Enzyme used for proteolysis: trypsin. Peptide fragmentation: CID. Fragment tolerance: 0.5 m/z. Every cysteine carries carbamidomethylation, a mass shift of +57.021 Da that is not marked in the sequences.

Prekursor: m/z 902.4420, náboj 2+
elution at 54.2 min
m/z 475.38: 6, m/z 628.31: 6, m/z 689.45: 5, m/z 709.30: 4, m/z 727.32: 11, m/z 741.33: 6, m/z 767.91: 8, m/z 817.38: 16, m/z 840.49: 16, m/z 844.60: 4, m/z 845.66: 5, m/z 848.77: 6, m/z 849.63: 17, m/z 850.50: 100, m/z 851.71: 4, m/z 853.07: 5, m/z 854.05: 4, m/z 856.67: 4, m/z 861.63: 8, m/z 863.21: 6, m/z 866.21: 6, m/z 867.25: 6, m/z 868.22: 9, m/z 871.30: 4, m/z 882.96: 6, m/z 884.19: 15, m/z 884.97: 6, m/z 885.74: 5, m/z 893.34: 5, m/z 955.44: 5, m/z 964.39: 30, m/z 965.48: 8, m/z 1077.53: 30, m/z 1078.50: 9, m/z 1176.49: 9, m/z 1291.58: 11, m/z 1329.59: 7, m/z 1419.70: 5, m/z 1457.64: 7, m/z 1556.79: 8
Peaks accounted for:
| m/z | ion |
|---|---|
| 475.38 | y4 |
| 689.45 | y6 |
| 964.39 | y8 |
| 1077.53 | y9 |
| 1176.49 | y10 |
| 1291.58 | y11 |
| 1419.70 | y13 |
| 767.91 | y14++ |
| 817.38 | y15++ |
| 628.31 | b7 |
| 727.32 | b8 |
| 840.49 | b9 |
| 955.44 | b10 |
| 1329.59 | b13 |
| 1457.64 | b14 |
| 1556.79 | b15 |
| 709.30 | b8-H2O |
| 893.34 | parent-H2O++ |
| 965.48 | y8 isotope |
| 1078.50 | y9 isotope |
Top hit: AVVDGADVIDCDVQVTK
How sure: confident, 99%
PTMs: only the fixed ones
Theoretical neutral mass: 1802.8720 Da
Mass error: -1.4 ppm
Bond coverage: 12 of 16
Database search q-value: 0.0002
Observed mass: 1802.869 Da
Residues whose order the peaks leave open: A1-V2, G5-A6, D12-V13, T16-K17